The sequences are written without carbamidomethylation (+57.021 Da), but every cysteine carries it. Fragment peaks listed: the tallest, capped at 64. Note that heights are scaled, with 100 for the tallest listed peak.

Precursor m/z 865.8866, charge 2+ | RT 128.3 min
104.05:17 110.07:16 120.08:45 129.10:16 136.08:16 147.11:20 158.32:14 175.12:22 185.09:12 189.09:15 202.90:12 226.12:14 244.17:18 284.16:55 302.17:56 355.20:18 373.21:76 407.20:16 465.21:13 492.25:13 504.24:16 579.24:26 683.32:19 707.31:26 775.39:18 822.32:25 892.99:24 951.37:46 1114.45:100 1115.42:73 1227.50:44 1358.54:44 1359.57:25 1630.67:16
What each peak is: 147.11: y1 +K, 407.20: y3 +ME, 579.24: y5 +GD, 707.31: y6 +Q, 822.32: y7 +D, 951.37: y8 +E, 1114.45: y9 +Y, 1227.50: y10 +I, 1358.54: y11 +M, 189.09: b2 +ST, 302.17: b3 +L, 373.21: b4 +A, 504.24: b5 +M, 129.10: y1-H2O, 284.16: b3-H2O, 355.20: b4-H2O, 104.05: imm. M, 136.08: imm. Y
Putative peptide: STLAMIYEDQGDMEK
Reliability: good
Next best: none
Modifications: none | Molecular formula: C72H115N17O28S2 | Calculated mass: 1729.7539 Da | Precursor mass error: +2.7 ppm | Matched intensity: 64% | From protein: General transcription factor 3C polypeptide 3 (GTF3C3, Q9Y5Q9) | Position in protein: 187-201 | Taxon: Homo sapiens | Neutral mass: 1729.759 Da

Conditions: The material is from Homo sapiens. Experimental condition: method: Q Exactive, LC-MS/MS. Fragmentation mode: HCD.